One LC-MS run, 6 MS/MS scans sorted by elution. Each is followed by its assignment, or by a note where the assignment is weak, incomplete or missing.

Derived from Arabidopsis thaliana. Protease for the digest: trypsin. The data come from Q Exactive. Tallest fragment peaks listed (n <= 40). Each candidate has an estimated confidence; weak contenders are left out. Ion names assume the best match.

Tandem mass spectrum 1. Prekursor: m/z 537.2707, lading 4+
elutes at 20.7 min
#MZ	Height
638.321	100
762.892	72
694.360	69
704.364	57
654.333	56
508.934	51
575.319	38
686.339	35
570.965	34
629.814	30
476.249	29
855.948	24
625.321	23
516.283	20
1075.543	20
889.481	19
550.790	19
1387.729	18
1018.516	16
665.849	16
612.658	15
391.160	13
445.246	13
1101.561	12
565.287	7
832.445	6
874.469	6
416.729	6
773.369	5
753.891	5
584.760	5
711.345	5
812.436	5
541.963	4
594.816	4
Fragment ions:
ion	m/z
y4	476.249
y5	575.319
y6	704.364
y7	889.481
y7^2+	445.246
y8	1018.516
y9	1075.543
y10^2+	594.816
y12^2+	665.849
y13	1387.729
y13^2+	694.360
y14^2+	762.892
y14^3+	508.934
y15^2+	812.436
y15^3+	541.963
y16^2+	855.948
y16^3+	570.965
y17^3+	625.321
y18^3+	654.333
y6-H2O	686.339
y14-H2O^2+	753.891
Best match: ANSYSVHGAALGEK(cam)EVEATR
Assignment confidence: 70%
Lower-ranked matches: anything else (prob. 30%)
Precursor neutral mass: 2145.054 Da

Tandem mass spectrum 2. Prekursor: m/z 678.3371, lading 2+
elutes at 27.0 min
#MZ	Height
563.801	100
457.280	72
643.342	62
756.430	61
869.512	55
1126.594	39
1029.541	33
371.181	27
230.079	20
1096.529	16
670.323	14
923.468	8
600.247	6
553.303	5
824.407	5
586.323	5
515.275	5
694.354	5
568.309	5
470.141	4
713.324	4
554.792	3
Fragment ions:
ion	m/z
y5	457.280
y6	586.323
y7	643.342
y8	756.430
y9	869.512
y10	1029.541
y10^2+	515.275
y11	1126.594
y11^2+	563.801
b2	230.079
b5	600.247
b6	713.324
y6-H2O	568.309
y11-H2O^2+	554.792
b4-NH3	470.141
int(PC(cam)LIGE)	670.323
Best match: NN(deam)PC(cam)LIGEPGVGK
Assignment confidence: 50%
Lower-ranked matches: N(deam)NPC(cam)LIGEPGVGK (prob. 45%)
The site of the modification is ambiguous.
Precursor neutral mass: 1354.660 Da

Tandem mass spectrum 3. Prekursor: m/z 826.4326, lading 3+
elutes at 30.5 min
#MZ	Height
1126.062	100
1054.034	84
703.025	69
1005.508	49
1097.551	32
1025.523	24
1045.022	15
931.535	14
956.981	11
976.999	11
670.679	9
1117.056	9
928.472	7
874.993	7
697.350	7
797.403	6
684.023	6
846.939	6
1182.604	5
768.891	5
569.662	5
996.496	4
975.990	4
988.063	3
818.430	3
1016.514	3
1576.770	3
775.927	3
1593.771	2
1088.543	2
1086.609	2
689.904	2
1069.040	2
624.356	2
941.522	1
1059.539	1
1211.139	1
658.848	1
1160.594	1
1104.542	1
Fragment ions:
ion	m/z
y10	1086.609
y13^2+	768.891
y14^2+	797.403
y15^2+	846.939
y16^2+	928.472
y17^2+	956.981
y18^2+	1005.508
y19^2+	1054.034
y20^2+	1097.551
y21^2+	1126.062
y22^2+	1182.604
y14-NH3	1576.770
y18-H2O^2+	996.496
y19-H2O^2+	1045.022
y20-H2O^2+	1088.543
y21-H2O^2+	1117.056
Best match: LIGSPPGYVGYTE(cam)GGQLTEAVRR
Assignment confidence: 50%
Lower-ranked matches: LIGSPPGYVGYTEGGQLTE(cam)AVRR (prob. 10%); anything else (prob. 40%)
The site of the modification is ambiguous.
Precursor neutral mass: 2476.276 Da

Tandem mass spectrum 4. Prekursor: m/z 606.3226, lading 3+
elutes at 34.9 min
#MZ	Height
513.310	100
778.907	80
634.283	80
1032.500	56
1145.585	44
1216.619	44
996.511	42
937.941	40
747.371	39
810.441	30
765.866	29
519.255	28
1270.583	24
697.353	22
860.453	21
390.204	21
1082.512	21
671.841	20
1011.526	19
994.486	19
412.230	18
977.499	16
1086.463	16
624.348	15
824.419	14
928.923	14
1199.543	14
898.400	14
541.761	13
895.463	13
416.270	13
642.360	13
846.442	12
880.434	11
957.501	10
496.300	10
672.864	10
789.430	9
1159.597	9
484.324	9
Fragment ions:
ion	m/z
y5	519.255
y6	634.283
y7	747.371
y8	860.453
y9	1032.500
y10	1145.585
y11	1216.619
y12^2+	672.864
y14^2+	778.907
b8	957.501
int(PDKAID(cam))	697.353
Best match: FLPDKAID(cam)LIDEAGSR
Assignment confidence: 90%
Elemental formula: C80H129N21O27
Mass error: +5.1 ppm
Precursor neutral mass: 1815.946 Da
Residues whose order the peaks leave open: F1-L2, P3-D4, E12-R16

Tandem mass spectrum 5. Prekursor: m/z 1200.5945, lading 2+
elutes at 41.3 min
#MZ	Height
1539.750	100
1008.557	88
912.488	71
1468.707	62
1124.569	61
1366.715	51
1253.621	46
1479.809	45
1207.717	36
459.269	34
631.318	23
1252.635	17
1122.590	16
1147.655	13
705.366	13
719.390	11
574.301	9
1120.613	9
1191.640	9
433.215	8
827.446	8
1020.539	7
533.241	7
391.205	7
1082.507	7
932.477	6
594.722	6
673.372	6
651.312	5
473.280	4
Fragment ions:
ion	m/z
y5	459.269
y6	574.301
y7	631.318
y10	912.488
y12	1124.569
y13	1253.621
y15	1468.707
y16	1539.750
b4	433.215
b9	932.477
Best match: LGFDLESVASQEPDPALGN(deam)GGLGR
Assignment confidence: 90%
Elemental formula: C103H162N28O38
Mass error: +5.8 ppm
Precursor neutral mass: 2399.174 Da
Residues whose order the peaks leave open: L1-D4, L5-V8, S10-Q11, P13-D14, P15-L17, G20-R24

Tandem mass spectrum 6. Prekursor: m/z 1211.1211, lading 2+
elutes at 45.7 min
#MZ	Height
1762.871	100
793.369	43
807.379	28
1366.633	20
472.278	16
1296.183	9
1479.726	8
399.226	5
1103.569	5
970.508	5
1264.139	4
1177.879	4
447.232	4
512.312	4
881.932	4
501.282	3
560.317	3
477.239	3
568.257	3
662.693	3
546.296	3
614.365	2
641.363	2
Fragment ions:
ion	m/z
y5	568.257
y8	793.369
y14	1366.633
y15	1479.726
y18	1762.871
y18^2+	881.932
b4	399.226
b5	512.312
b6-H2O	641.363
Best match: VLDALFPSVLGGTC(pam)AIPGAFGC(cam)GK
Assignment confidence: 35%
Lower-ranked matches: anything else (prob. 65%)
Precursor neutral mass: 2420.228 Da